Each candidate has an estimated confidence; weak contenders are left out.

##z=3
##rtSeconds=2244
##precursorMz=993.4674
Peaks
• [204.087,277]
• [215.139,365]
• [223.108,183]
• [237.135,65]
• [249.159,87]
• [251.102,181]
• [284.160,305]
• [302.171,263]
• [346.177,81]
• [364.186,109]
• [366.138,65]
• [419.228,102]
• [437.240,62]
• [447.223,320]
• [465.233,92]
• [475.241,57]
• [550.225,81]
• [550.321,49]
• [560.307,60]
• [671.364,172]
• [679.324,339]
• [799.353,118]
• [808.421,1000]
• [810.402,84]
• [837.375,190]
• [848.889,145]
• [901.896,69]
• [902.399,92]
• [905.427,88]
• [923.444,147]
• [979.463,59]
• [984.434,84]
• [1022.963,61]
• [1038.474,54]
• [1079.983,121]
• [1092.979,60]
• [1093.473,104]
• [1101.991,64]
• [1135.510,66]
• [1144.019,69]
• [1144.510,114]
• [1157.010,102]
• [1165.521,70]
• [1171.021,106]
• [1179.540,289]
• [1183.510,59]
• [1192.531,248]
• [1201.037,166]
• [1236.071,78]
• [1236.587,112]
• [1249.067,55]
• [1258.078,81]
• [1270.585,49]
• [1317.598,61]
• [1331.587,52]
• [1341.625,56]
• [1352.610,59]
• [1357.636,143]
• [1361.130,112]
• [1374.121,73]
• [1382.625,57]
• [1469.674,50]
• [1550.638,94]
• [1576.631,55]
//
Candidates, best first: no reliable match
Observed mass: 2977.380 Da

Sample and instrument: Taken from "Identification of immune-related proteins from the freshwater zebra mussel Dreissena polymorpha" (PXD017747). Taxonomy: Dreissena polymorpha. The protein sample was treated with trypsin for digestion. Spectrometer: Q Exactive HF.